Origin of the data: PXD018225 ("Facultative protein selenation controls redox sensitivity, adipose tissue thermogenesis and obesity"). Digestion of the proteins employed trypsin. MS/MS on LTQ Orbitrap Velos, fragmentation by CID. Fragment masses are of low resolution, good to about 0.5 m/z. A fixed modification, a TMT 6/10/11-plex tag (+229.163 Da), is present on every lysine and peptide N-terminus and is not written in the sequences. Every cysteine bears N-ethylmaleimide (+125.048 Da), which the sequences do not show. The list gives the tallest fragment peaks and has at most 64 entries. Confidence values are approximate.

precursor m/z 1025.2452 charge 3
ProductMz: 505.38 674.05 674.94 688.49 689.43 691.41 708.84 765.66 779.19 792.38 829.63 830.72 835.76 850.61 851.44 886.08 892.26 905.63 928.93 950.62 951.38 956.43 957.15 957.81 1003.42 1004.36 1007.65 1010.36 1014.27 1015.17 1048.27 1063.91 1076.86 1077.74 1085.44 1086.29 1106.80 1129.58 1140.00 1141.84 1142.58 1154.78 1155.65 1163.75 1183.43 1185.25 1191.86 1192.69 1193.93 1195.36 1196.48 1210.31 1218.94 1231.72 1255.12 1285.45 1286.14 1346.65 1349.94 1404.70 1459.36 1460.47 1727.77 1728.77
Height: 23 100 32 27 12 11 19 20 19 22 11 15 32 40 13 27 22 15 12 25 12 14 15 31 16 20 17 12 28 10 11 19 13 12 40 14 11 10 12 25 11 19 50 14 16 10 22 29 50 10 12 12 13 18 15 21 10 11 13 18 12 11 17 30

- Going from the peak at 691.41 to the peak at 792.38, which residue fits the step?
  The gap amounts to 100.97; the matching residue is threonine (T) at residue mass 101.05.

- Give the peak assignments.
  505.38	y2 +EK
691.41	y4 +AD
792.38	y5 +T
905.63	y6 +L
1404.70	y10
1193.93	y16(2+)
688.49	b4
1231.72	b6 +WK
1346.65	b7 +D
674.05	b7(2+)
779.19	b9(2+) +PL
835.76	b10(2+) +I
892.26	b11(2+) +L
1085.44	b14(2+) +EEQ
1141.84	b15(2+) +L
1285.45	b18(2+) +TAD
1349.94	b19(2+) +E
1183.43	b16-18(2+)
1218.94	b17-18(2+)
689.43	b4 M+1

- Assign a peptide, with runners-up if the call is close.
  PVFDWKDPLILEEQLTADEK
ID confidence: firm

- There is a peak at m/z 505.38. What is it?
  Identity of m/z 505.38: y2 - the last 2 residues (EK), charge 1+.

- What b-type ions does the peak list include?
  b4, b6, b7, b9, b10, b11, b14, b15, b18 and b19.